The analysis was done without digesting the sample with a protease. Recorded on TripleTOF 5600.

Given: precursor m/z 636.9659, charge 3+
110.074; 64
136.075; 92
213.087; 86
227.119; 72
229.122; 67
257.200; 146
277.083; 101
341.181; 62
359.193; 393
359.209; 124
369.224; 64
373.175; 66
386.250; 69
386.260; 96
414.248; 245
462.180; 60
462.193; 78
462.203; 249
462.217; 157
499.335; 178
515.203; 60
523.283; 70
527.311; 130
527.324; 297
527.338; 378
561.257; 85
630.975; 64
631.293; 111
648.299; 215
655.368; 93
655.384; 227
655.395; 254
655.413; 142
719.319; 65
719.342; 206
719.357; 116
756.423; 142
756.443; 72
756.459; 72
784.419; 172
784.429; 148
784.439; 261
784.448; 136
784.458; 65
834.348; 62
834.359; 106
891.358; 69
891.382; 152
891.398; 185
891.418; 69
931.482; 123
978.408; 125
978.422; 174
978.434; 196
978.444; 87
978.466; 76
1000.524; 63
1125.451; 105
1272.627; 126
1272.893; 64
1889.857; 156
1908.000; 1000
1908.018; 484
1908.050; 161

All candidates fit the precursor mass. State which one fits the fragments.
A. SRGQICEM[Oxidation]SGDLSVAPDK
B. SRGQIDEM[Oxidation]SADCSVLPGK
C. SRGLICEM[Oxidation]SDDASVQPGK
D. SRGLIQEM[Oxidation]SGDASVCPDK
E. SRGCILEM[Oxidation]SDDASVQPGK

Candidate D. Looking at matched b and y ions, we get 1 for A, 0 for B, 2 for C, 14 for D and 0 for E.

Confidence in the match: 0.99
Peak assignments: 359.19 = y3, 527.32 = b5, 462.20 = y4, 414.25 = b4, 655.38 = b6, 648.30 = y6, 719.34 = y7, 499.34 = a5, 978.42 = y10, 891.38 = y9, 784.43 = b7, 931.48 = b8, 631.29 = b12^2, 834.36 = y8, 1125.45 = y11, 386.25 = a4, 341.18 = y3-H2O